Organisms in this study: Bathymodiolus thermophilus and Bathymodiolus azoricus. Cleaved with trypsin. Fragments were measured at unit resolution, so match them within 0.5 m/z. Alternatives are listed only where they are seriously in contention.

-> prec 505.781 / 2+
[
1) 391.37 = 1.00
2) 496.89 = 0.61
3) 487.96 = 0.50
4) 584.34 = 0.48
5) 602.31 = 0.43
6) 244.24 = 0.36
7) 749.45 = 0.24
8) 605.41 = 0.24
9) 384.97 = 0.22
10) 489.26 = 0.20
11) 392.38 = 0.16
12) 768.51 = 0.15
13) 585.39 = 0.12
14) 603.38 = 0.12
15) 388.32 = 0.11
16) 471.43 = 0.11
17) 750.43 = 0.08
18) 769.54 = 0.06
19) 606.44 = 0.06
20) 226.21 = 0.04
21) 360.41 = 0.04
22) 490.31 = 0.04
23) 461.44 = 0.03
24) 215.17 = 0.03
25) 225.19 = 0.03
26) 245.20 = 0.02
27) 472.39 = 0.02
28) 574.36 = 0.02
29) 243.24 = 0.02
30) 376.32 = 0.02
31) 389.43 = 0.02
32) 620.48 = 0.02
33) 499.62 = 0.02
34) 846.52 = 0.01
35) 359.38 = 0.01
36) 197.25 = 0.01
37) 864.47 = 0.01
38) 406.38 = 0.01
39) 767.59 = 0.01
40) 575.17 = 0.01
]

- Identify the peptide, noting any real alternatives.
  ELYTLFPK
Probability correct: 0.99

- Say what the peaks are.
    244.24 y2
  391.37 y3
  605.41 y5
  768.51 y6
  384.97 y6²⁺
  243.24 b2
  620.48 b5
  225.19 b2-H2O
  388.32 b3-H2O
  489.26 b4-H2O
  602.31 b5-H2O
  749.45 b6-H2O
  846.52 b7-H2O
  215.17 a2
  496.89 prec-H2O²⁺
  389.43 b3-H2O iso1
  392.38 y3 iso1
  490.31 b4-H2O iso1
  603.38 b5-H2O iso1
  606.44 y5 iso1
  769.54 y6 iso1

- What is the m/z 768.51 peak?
  m/z 768.51, ion y6, the last 6 residues (YTLFPK), charge 1+.

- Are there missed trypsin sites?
  None were missed.